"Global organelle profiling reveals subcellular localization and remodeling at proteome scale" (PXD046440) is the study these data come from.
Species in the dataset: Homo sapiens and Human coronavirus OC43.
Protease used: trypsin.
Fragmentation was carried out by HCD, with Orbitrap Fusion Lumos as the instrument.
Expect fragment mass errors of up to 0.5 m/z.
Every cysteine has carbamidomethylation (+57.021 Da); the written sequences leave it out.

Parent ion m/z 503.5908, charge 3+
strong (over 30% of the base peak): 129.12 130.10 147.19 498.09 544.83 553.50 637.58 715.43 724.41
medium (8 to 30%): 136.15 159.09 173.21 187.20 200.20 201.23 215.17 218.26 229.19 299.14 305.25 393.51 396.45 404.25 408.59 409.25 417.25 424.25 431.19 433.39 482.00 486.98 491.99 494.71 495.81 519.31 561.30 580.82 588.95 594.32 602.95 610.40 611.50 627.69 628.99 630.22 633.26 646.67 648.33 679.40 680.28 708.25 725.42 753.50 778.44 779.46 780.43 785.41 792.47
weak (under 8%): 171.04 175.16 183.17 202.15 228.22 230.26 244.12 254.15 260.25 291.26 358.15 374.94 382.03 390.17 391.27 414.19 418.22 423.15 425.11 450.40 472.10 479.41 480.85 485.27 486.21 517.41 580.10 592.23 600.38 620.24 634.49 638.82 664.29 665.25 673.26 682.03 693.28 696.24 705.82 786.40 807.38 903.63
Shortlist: {"RGPLWNHEDVSAK": "99%"}
Modified residues: none; Error: -1.7 ppm; Intensity explained: 41%; Bonds covered: 8 of 12; Protein match: Protein furry homolog-like (FRYL, O94915); Position in protein: 1762-1774; Protein's organism: Homo sapiens; Measured neutral mass: 1507.751 Da
Ions assigned: a1 or y1-H2O 129.12, y1 147.19, imm(W) 159.09, y2-H2O 200.20, y2 218.26, y3 305.25, y7^2+ 393.51, y4 404.25, b4 424.25, b4 isotope 425.11, b7^2+ or b11^3+ 431.19, y8^2+ 450.40, b8^2+ 495.81, y5 519.31, b9^2+ 553.50, b10^2+ 602.95, b5 610.40, b5 isotope 611.50, b11-H2O^2+ 637.58, b11^2+ 646.67, y6 or y11^2+ 648.33, b12^2+ 682.03, b6 724.41, b6 isotope 725.42, y7 785.41, y7 isotope 786.40